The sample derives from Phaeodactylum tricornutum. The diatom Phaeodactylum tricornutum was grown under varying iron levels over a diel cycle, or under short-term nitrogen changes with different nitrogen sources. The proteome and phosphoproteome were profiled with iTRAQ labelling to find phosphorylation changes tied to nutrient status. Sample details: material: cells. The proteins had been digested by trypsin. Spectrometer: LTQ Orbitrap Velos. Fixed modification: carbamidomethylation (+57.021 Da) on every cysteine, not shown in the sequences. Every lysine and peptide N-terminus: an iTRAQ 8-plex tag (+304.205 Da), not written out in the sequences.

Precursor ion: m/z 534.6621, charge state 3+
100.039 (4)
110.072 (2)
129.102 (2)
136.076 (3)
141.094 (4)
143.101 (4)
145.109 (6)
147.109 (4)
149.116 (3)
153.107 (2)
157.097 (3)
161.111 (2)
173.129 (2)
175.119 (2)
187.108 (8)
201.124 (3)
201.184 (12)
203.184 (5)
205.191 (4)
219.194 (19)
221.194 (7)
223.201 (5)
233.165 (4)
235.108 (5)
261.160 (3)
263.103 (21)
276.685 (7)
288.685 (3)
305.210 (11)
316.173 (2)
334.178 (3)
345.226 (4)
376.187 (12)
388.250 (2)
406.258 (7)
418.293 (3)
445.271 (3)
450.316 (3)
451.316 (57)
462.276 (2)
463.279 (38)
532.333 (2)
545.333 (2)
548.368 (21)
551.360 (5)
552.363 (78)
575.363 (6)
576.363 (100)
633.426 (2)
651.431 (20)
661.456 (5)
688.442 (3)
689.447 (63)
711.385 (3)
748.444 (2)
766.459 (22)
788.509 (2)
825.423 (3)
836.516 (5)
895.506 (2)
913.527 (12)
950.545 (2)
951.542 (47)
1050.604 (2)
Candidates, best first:
- TGIIFN[Deamidated]VTK [0.99]
Chemical formula: C60[13C]14H124N16[15N]2O20; Calculated monoisotopic mass: 1600.9650 Da; Precursor mass error: -0.3 ppm; Neutral mass: 1600.964 Da; Stretches of unproven order: none
Labelled peaks: internal VT-28 (173.129), internal VT (201.124), internal IF-28 (233.165), internal FN[Deamidated]-28 (235.108), internal IF (261.160), internal FN[Deamidated] (263.103), y2^2 (276.685), intact tag (305.210), internal IFN[Deamidated] (376.187), b1 (406.258), b2-18 (445.271), y1 (451.316), b2 (463.279), a3 (548.368), y2 (552.363), b3 (576.363), y3-18 (633.426), y3 (651.431), a4 (661.456), b4 (689.447), y4-18 (748.444), y4 (766.459), b5 (836.516), y5-18 (895.506), y5 (913.527), b6 (951.542), b7 (1050.604)